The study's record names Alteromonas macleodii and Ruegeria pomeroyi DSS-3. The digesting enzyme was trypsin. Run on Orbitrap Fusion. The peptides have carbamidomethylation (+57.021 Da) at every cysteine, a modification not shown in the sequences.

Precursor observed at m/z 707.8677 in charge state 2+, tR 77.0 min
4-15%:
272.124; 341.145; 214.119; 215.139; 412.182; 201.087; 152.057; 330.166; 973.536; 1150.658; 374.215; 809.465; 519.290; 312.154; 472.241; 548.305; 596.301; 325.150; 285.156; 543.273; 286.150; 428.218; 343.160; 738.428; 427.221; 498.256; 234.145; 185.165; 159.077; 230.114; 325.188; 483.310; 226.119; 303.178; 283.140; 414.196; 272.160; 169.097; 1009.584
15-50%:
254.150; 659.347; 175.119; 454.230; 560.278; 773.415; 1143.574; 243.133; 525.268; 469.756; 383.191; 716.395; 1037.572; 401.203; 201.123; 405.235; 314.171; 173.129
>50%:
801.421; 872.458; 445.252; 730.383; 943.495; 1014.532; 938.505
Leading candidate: ASIEAAAAAVDAAQR
Est. probability: 0.99
Molecular formula: C58H99N19O22; Theoretical neutral mass: 1413.7212 Da; Precursor mass error: -0.3 ppm; Bonds covered: 13 of 14; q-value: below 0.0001; Neutral mass: 1413.721 Da; Order taken from the database: A1-S2
Labelled peaks: b2+ = 159.077 | int SI-CO = 173.129 | y1+ = 175.119 | int EA = 201.087 | int SI = 201.123 | int AAA = 214.119 | int IE-CO = 215.139 | int IE = 243.133 | b3-H2O+ = 254.150 | int EAA = 272.124 | b3+ = 272.160 | int AAAA = 285.156 | y2-NH3+ = 286.150 | y2+ = 303.178 | int SIE-H2O = 312.154 | int IEA = 314.171 | int SIE = 330.166 | int EAAA = 343.160 | y3+ = 374.215 | b4-H2O+ = 383.191 | b4+ = 401.203 | y4+ = 445.252 | b5-H2O+ = 454.230 | b5+ = 472.241 | b6-H2O+ = 525.268 | b6+ = 543.273 | y5+ = 560.278 | b7-H2O+ = 596.301 | y6+ = 659.347 | y7+ = 730.383 | y8+ = 801.421 | y9+ = 872.458 | y10+ = 943.495 | y11+ = 1014.532 | y12+ = 1143.574